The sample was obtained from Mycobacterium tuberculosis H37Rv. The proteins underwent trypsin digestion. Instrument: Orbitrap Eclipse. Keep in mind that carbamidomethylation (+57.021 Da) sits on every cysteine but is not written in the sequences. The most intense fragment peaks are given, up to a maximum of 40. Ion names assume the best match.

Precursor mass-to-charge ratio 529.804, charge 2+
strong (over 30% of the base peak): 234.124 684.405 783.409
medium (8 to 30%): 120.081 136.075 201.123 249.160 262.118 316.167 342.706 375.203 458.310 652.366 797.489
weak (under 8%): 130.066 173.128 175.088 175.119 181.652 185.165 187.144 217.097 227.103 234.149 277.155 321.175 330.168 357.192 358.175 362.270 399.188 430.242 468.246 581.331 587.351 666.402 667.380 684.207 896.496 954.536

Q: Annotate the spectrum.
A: 684.405 y6; 234.124 a2; 797.489 y7; 375.203 b3; 262.118 b2; 342.706 y6²⁺; 120.081 immonium F; 458.310 y4; 357.192 b3-H2O; 175.119 y1; 227.103 int(PE); 587.351 y5; 358.175 b3-NH3; 667.380 y6-NH3

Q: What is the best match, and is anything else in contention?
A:
1. NFLPELGLR: almost certain

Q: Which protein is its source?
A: 2-oxoglutarate oxidoreductase subunit KorB (korB, O53181), residues 70 to 78.

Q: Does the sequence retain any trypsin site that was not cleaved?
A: It has none.

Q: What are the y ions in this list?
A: y1, y4, y5, y6 and y7.

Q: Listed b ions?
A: b2 and b3.